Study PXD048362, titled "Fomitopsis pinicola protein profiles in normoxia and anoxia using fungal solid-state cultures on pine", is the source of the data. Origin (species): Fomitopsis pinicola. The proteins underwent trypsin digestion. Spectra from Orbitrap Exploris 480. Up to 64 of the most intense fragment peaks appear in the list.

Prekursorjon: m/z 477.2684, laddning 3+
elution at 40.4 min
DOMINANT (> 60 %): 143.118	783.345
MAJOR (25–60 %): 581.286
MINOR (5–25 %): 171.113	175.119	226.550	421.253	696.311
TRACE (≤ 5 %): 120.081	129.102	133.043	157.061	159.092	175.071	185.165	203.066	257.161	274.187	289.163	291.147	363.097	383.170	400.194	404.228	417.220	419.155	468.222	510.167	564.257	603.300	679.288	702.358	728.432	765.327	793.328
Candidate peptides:
  TNKVTLAVWQGGR	highly likely
Modifications: none
Theoretical neutral mass: 1428.7837 Da
Matched intensity: 9%
Backbone bonds with an ion: 5 of 12
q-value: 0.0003
Order not fixed by the main ion series: T1-A7
Peak labels:
  159.092 immonium W
  175.119 y1
  289.163 y3
  400.194 y4-17
  417.220 y4
  603.300 y5
  702.358 y6
  728.432 b7
Likely co-fragmented peptide: GISDC(cam)FVR/2 at m/z 477.23, with b2 171.113, y2 274.187, y3 421.253, y4 581.286, y5 696.311, y6 783.345